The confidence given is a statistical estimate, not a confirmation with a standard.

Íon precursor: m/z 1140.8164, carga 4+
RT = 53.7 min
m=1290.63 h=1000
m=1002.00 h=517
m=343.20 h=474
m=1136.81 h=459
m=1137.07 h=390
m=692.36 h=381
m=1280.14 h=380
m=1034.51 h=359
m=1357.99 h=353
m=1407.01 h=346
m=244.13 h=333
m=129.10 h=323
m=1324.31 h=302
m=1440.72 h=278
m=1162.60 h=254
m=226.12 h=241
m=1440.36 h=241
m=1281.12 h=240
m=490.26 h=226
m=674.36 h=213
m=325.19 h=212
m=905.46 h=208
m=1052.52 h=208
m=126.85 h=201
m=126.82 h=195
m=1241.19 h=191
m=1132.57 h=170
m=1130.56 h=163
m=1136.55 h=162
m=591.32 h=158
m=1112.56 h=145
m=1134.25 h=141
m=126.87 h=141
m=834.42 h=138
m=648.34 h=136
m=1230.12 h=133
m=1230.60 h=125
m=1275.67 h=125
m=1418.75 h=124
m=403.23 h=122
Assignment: NKVFTTPQEDWAISREVVENLTPEQCQAALKEAWTGAFPR (confidence 0.90)
Modifications: none; Mass error: -3.9 ppm; Bonds covered: 15 of 39; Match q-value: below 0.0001; Protein match: Insulinase family protein (CXT95_07255, A0AAX0WNI1); Observed mass: 4559.236 Da
Annotated peaks: y34^3 (1290.63) | y18^2 (1002.00) | prec-NH3^4+i (1136.81) | prec-NH3^4+2i (1137.07) | y23^2 (1280.14) | y9 (1034.51) | y36^3 (1357.99) | y37^3 (1407.01) | y35^3 (1324.31) | y10 (1162.60) | b2-NH3 (226.12) | b6-NH3 (674.36) | b3-NH3 (325.19) | y8 (905.46) | y19^2 (1052.52) | prec-NH3^4 (1136.55) | y30^3 (1134.25) | y7 (834.42) | y6 (648.34) | y22^2 (1230.60) | y11 (1275.67)

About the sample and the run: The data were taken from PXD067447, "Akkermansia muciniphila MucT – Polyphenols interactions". The sample was taken from Akkermansia muciniphila ATCC BAA-835. The sample: strain: MucT (ATCC BAA-835); material: cells; medium: basal medium; treatment: vehicle control; time: 12 h. Enzyme: trypsin. Fragmentation: HCD; instrument: Orbitrap Exploris 480.